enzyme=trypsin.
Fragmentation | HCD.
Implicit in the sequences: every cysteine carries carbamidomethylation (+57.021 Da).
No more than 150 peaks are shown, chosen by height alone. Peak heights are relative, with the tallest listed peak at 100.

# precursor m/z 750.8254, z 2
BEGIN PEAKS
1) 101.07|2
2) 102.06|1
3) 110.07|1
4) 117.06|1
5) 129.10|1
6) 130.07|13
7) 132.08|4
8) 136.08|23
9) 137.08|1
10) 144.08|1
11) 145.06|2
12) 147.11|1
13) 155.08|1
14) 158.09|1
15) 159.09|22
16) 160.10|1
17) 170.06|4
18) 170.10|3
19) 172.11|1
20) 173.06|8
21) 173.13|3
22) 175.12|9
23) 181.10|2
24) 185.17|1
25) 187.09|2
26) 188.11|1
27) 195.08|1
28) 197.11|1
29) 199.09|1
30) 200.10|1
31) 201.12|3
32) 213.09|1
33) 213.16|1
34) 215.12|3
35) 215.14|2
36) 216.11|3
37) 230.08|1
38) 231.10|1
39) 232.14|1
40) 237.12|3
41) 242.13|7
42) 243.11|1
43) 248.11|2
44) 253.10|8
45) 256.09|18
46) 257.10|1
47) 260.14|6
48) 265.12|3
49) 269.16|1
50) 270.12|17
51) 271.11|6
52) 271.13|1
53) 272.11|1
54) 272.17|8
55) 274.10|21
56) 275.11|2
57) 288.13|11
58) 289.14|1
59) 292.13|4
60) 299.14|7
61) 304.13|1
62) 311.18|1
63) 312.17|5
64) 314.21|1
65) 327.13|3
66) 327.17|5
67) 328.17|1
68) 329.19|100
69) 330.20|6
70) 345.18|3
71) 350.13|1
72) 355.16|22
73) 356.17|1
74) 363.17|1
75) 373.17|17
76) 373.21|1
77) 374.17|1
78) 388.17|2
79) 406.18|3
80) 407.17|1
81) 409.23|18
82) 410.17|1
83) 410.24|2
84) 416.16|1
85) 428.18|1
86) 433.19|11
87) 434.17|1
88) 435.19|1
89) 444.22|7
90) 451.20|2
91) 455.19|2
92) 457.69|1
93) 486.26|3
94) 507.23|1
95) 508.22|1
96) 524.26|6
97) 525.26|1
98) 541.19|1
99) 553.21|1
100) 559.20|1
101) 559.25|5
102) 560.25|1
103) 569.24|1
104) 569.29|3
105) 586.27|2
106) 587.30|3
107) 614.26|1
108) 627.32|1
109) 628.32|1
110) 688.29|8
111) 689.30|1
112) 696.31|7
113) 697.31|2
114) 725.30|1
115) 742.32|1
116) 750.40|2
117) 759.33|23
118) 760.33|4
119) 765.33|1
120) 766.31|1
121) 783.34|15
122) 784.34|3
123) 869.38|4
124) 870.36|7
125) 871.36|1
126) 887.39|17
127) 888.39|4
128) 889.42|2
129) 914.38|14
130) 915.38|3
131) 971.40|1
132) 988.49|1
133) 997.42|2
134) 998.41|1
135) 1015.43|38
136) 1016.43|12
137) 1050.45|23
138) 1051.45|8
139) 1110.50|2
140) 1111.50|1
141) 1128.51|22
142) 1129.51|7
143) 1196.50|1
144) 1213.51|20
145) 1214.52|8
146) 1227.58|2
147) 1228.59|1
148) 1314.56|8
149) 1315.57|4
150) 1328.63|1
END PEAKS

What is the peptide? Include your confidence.
1) WTYYQAEDDPGR, probability 99%

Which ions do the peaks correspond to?
175.12 y1, 232.14 y2, 329.19 y3, 444.22 y4, 559.25 y5, 688.29 y6, 759.33 y7, 887.39 y8, 1050.45 y9, 1213.51 y10, 1314.56 y11, 288.13 b2, 451.20 b3, 614.26 b4, 742.32 b5, 158.09 y1-NH3, 311.18 y3-H2O, 312.17 y3-NH3, 869.38 y8-H2O, 870.36 y8-NH3, 435.19 y8-H2O++, 1196.50 y10-NH3, 270.12 b2-H2O, 433.19 b3-H2O, 725.30 b5-NH3, 260.14 a2, 586.27 a4, 155.08 PG internal, 172.11 QA-CO internal, 200.10 QA internal, 213.09 DP internal, 237.12 TY-CO internal, 265.12 TY internal, 292.13 YQ internal, 299.14 YY-CO internal, 327.13 YY internal, 363.17 YQA internal, 410.17 TYY-H2O internal, 428.18 TYY internal, 455.19 YYQ internal, 101.07 imm(Q), 102.06 imm(E), 136.08 imm(Y), 159.09 imm(W), 137.08 imm(Y) isotope, 160.10 imm(W) isotope, 271.13 b2-H2O isotope, 289.14 b2 isotope, 330.20 y3 isotope, 560.25 y5 isotope, 689.30 y6 isotope, 760.33 y7 isotope, 871.36 y8-NH3 isotope, 888.39 y8 isotope, 1051.45 y9 isotope, 1214.52 y10 isotope, 1315.57 y11 isotope

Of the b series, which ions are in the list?
b2, b3, b4 and b5.

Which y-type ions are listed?
y1, y2, y3, y4, y5, y6, y7, y8, y9, y10 and y11.

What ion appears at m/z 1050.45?
At m/z 1050.45: y9, corresponding to the last 9 residues (YQAEDDPGR), charge 1+.